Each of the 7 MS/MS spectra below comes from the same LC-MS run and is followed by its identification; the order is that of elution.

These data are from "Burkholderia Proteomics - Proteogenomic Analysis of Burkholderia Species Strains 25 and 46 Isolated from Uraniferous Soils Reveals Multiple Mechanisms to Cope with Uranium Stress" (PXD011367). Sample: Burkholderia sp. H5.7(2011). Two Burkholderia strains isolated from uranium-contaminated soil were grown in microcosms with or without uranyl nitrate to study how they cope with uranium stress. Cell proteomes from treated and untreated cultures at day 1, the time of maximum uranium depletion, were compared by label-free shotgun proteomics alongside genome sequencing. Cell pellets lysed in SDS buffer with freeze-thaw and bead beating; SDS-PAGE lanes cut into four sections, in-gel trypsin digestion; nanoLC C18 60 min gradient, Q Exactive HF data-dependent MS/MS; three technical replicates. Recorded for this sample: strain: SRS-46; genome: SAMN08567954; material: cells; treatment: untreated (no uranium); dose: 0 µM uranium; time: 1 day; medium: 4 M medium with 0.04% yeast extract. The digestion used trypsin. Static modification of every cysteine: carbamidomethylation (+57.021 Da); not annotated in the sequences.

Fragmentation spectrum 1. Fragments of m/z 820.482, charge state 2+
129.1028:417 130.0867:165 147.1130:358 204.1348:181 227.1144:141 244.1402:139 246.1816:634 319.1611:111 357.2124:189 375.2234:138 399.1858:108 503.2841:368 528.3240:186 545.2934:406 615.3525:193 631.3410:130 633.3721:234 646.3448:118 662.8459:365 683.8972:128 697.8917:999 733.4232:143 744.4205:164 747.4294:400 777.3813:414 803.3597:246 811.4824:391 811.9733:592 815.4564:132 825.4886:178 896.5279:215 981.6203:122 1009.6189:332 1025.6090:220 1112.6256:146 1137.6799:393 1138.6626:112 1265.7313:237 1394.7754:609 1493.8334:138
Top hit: SRVGKSPIALQGAEVK - 99%
PTMs: none
Marked peaks:
y1: 147.1130
y2: 246.1816
y3: 375.2234
y5: 503.2841
y6: 631.3410
y7: 744.4205
y8: 815.4564
y10: 1025.6090
y11: 1112.6256
b2: 244.1402
b5: 528.3240
b6: 615.3525
b8: 825.4886
b9: 896.5279
b10: 1009.6189
b11: 1137.6799
b13: 1265.7313
b13²⁺: 633.3721
b14: 1394.7754
b14²⁺: 697.8917
b15: 1493.8334
b15²⁺: 747.4294
y1-H2O: 129.1028
y1-NH3: 130.0867
y3-H2O: 357.2124
b2-NH3: 227.1144
a10: 981.6203
precursor-H2O²⁺: 811.4824
precursor-NH3²⁺: 811.9733

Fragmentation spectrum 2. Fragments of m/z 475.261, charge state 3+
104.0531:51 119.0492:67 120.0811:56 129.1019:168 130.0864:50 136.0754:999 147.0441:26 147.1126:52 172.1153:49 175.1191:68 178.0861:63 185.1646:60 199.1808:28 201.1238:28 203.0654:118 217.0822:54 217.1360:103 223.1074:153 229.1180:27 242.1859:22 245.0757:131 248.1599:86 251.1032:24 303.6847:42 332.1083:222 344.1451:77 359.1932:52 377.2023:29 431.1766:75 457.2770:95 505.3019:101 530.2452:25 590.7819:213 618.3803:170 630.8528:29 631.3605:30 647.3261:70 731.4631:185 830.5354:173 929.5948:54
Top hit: YSDEVVILKETK - 99%
PTMs: none
Marked peaks:
y1: 147.1126
y2: 248.1599
y3: 377.2023
y4: 505.3019
y5: 618.3803
y6: 731.4631
y7: 830.5354
y8: 929.5948
y11²⁺: 630.8528
b2: 251.1032
y1-H2O: 129.1019
y1-NH3: 130.0864
y3-H2O: 359.1932
a2: 223.1074
int EV-CO: 201.1238
int SD: 203.0654
int DE-CO: 217.0822
int EV: 229.1180
int LK: 242.1859
int DE: 245.0757
int SDE: 332.1083
int DEV: 344.1451
int SDEV: 431.1766
immonium Y: 136.0754

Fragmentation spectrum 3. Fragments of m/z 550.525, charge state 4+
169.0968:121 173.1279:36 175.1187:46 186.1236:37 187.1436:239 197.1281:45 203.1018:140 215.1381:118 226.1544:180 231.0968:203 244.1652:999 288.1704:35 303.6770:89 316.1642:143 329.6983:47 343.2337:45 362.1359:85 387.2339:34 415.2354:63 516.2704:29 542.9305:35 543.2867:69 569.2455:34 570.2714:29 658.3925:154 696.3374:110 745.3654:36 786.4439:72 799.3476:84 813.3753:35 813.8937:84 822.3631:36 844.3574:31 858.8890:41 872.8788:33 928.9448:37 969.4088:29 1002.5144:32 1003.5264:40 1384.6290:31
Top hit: ITEMVHNEDKSEGAPAFVPK - 90%
PTMs: none
Marked peaks:
y2: 244.1652
y3: 343.2337
y6: 658.3925
y6²⁺: 329.6983
y8: 786.4439
y10: 1002.5144
b2: 215.1381
y2-H2O: 226.1544
b2-H2O: 197.1281
a2: 187.1436
int AP: 169.0968
int TE-CO: 203.1018
int TE: 231.0968
int PAF: 316.1642
int TEM: 362.1359
int PAFV: 415.2354

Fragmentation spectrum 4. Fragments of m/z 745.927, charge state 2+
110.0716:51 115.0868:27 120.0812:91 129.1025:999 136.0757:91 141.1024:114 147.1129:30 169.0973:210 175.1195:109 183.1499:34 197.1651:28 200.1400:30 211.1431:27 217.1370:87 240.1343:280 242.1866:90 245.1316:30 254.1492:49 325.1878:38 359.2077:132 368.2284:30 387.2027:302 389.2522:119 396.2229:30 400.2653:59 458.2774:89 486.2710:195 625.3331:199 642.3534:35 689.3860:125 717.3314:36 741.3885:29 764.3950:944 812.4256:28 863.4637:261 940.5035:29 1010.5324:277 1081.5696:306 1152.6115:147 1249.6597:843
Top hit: IKPAAFVPYDLTR - 99%
PTMs: none
Marked peaks:
y1: 175.1195
y3: 389.2522
y6: 764.3950
y7: 863.4637
y8: 1010.5324
y9: 1081.5696
y10: 1152.6115
y11: 1249.6597
y11²⁺: 625.3331
y12²⁺: 689.3860
b2: 242.1866
y4-H2O: 486.2710
int PA-CO: 141.1024
int PA: 169.0973
int PAA: 240.1343
int KPAA: 368.2284
int PAAF: 387.2027
immonium F: 120.0812
immonium Y: 136.0757

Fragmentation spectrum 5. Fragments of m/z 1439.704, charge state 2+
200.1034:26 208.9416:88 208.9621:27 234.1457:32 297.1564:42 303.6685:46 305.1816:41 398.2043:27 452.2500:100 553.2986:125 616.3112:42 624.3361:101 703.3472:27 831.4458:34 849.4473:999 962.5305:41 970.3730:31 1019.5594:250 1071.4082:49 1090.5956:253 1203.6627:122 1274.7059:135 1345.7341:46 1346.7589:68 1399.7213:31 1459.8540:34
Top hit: QAIDDDSNQTGQM[+15.9949]LAALAGLPQATFASK - 90%
PTMs: oxidation on M13
Marked peaks:
y2: 234.1457
y3: 305.1816
y4: 452.2500
y5: 553.2986
y6: 624.3361
y8: 849.4473
y9: 962.5305
y10: 1019.5594
y11: 1090.5956
y12: 1203.6627
y13: 1274.7059
y14: 1345.7341
b2: 200.1034
y8-H2O: 831.4458
b9-NH3: 970.3730
int PQA: 297.1564
int PQAT: 398.2043
int PQATFA: 616.3112

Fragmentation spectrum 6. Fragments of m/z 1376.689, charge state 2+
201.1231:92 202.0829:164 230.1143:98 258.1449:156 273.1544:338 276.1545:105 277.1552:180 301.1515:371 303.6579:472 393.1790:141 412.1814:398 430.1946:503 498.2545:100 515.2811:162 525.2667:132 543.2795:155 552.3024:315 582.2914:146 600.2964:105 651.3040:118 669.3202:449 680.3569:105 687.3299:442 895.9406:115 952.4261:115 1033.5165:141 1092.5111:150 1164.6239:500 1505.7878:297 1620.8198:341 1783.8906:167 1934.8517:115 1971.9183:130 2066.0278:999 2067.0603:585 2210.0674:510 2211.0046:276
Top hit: SGGVELGSPNAYDNNIRNLTQYLGSL - 99%
PTMs: none
From protein: Uncharacterized protein (WS90_26100, A0A104A7F0)
Marked peaks:
y3: 276.1545
y5: 552.3024
y6: 680.3569
y10: 1164.6239
y13: 1505.7878
y14: 1620.8198
y15: 1783.8906
y18: 2066.0278
y18²⁺: 1033.5165
y20: 2210.0674
b3: 202.0829
b4: 301.1515
b5: 430.1946
b6: 543.2795
b7: 600.2964
b8: 687.3299
b19: 1971.9183
y2-H2O: 201.1231
y3-H2O: 258.1449
b5-H2O: 412.1814
b6-H2O: 525.2667
b7-H2O: 582.2914
b8-H2O: 669.3202
b11-NH3: 952.4261
b21-NH3²⁺: 1092.5111
a4: 273.1544
a6: 515.2811
int TQ: 230.1143
int YL: 277.1552
int TQY: 393.1790

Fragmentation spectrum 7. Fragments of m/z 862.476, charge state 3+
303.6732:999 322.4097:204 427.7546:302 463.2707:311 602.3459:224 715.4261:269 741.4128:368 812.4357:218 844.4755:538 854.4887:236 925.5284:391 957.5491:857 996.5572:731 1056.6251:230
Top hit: AIAKEDILAAVEGM[+15.9949]TVLELNELVK - 90%
PTMs: oxidation on M14
Marked peaks:
y5: 602.3459
y6: 715.4261
y7: 844.4755
y8: 957.5491
y9: 1056.6251
b7: 741.4128
b8: 854.4887
b8²⁺: 427.7546
b9: 925.5284
b9²⁺: 463.2707
b10: 996.5572